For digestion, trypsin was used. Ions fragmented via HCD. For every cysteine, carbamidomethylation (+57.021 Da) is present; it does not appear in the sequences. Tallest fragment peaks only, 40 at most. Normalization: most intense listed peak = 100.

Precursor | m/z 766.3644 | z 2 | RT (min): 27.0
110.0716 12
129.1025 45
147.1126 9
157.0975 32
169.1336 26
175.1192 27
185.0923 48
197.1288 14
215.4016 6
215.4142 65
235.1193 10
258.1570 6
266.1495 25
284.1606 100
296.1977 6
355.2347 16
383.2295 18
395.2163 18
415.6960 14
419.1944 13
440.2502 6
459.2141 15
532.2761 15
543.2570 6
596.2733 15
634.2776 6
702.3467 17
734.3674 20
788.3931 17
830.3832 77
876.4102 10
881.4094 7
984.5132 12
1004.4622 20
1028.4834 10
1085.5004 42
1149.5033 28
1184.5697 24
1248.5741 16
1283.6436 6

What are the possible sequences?
SPVVGFDPHHHM[Oxidation]R (confident)

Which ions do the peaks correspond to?
175.12 y1; 459.21 y3; 596.27 y4; 830.38 y6; 415.70 y6++; 1149.50 y9; 1248.57 y10; 185.09 b2; 284.16 b3; 383.23 b4; 440.25 b5; 702.35 b7; 258.16 y2-CH4SO; 395.22 y3-CH4SO; 532.28 y4-CH4SO; 881.41 y7-CH4SO; 1028.48 y8-CH4SO; 1085.50 y9-CH4SO; 1184.57 y10-CH4SO; 1283.64 y11-CH4SO; 266.15 b3-H2O; 157.10 a2; 355.23 a4; 734.37 precursor-CH4SO++; 169.13 internal PV-CO; 197.13 internal PV; 235.12 internal PH; 296.20 internal PVV; 419.19 internal VGFD; 110.07 imm H

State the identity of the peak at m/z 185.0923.
m/z 185.0923 is b2: the first 2 residues (SP), charge 1+.

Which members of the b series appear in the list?
b2, b3, b4, b5 and b7.

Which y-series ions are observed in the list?
y1, y3, y4, y6, y9 and y10.